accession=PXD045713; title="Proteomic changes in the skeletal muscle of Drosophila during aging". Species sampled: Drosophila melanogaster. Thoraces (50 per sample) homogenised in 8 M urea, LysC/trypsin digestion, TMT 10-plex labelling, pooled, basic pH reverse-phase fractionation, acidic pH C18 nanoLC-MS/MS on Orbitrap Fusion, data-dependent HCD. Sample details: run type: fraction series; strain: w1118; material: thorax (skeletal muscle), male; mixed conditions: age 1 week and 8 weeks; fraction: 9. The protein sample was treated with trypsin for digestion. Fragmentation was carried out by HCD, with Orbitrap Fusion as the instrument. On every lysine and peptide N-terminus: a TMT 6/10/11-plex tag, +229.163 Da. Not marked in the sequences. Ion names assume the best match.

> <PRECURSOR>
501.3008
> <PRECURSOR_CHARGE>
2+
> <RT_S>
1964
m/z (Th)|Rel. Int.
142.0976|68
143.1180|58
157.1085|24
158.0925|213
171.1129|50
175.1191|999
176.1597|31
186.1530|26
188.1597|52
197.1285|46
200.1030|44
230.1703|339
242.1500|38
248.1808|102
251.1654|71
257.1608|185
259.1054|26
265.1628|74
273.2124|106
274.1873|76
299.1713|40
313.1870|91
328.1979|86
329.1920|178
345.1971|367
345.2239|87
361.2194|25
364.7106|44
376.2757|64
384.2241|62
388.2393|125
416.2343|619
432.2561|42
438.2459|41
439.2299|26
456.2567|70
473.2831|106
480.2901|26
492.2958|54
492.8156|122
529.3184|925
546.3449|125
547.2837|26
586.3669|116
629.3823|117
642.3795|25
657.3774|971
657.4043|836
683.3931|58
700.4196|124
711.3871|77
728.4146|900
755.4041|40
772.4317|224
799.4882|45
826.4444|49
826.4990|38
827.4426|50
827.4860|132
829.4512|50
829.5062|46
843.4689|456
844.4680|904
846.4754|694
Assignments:
| m/z | ion |
|---|---|
| 175.12 | y1 |
| 274.19 | y2 |
| 345.22 | y3 |
| 473.28 | y4 |
| 586.37 | y5 |
| 657.40 | y6 |
| 345.20 | b1 |
| 416.23 | b2 |
| 529.32 | b3 |
| 657.38 | b4 |
| 728.41 | b5 |
| 827.49 | b6 |
| 157.11 | y1-H2O |
| 158.09 | y1-NH3 |
| 257.16 | y2-NH3 |
| 328.20 | y3-NH3 |
| 456.26 | y4-NH3 |
| 711.39 | b5-NH3 |
| 388.24 | a2 |
| 629.38 | a4 |
| 700.42 | a5 |
| 799.49 | a6 |
| 492.30 | prec-H2O^2 |
| 143.12 | internal AV-CO |
| 171.11 | internal AV |
| 200.10 | internal QA |
| 242.15 | internal IQ |
| 299.17 | internal QAV |
| 313.19 | internal AIQ |
| 384.22 | internal AIQA |
| 230.17 | intact tag |
Potential peptides:
1) DAIQAVR (0.99)
PTMs: only the fixed ones; Formula: C40[13C]4H77N12[15N]O13; Monoisotopic mass: 1000.5868 Da; Precursor mass error: +0.2 ppm; Explained intensity: 67%; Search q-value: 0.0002; Neutral mass: 1000.587 Da; Residues the ladder does not order: none